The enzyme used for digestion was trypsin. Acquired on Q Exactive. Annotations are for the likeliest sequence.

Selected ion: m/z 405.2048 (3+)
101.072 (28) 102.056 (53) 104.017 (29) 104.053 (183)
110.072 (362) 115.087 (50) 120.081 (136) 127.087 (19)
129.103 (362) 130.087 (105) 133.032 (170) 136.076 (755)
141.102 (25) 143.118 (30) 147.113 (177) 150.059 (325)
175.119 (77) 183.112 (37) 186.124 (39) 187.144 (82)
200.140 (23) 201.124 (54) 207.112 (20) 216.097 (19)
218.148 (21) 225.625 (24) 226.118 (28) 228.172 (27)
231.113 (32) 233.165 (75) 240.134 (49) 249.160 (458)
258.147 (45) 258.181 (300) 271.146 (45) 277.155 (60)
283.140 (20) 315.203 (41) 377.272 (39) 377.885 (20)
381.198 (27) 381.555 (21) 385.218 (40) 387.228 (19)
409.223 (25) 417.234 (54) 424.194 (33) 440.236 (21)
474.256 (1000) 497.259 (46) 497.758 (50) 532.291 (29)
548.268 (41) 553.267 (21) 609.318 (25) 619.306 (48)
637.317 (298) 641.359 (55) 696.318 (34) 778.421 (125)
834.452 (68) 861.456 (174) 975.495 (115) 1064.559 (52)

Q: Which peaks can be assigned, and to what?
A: {"y1 +M": 150.059, "b2 +KG": 186.124, "b6": 641.359, "b7 +H": 778.421, "b8(2+) +T": 440.236, "b9(2+) +N": 497.259, "b10 +A": 1064.559, "b3-17": 283.140, "b7-17(2+)": 381.198, "b8-18": 861.456, "b9-18": 975.495, "int(HTNA)": 424.194, "imm. E": 102.056, "imm. M": 104.053, "imm. H": 110.072, "b9(2+)+i": 497.758}

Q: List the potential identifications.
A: KGNVEIHTNAM
Confidence: very high
Alternative assignments: -

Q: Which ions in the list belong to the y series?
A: y1.

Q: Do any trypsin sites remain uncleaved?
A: 1 in total, after K1.

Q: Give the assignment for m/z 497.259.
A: The annotation at m/z 497.259 is b9(2+), which stands for the first 9 residues (KGNVEIHTN), charge 2+.

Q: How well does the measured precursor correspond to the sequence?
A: The error is +0.4 ppm, given a calculated m/z of 405.2046.